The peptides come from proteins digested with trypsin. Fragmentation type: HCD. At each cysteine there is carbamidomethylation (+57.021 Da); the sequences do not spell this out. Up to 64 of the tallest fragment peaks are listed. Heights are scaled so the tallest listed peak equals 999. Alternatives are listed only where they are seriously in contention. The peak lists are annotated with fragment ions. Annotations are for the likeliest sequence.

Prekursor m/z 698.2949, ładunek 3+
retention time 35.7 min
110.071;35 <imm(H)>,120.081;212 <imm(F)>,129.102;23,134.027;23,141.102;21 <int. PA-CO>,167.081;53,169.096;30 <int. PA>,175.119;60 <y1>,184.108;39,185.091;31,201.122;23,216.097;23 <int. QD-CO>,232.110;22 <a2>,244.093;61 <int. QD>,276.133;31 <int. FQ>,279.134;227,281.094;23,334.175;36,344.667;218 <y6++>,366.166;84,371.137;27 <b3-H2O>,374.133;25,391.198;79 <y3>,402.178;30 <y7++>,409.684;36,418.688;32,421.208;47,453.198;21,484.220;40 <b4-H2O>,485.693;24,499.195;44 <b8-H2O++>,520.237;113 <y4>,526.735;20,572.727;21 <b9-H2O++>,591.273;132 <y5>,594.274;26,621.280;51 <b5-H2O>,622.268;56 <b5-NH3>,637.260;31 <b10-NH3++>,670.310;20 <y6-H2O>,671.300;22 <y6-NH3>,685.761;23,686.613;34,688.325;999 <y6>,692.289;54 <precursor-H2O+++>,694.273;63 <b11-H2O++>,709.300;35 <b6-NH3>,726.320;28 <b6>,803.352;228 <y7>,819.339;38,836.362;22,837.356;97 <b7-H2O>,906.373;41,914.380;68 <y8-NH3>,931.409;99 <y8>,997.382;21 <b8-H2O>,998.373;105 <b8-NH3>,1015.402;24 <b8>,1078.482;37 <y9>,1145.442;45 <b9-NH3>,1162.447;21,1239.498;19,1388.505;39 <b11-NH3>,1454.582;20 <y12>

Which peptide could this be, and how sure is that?
QMELHSQ(+0.98)CFQDPAESER (99%)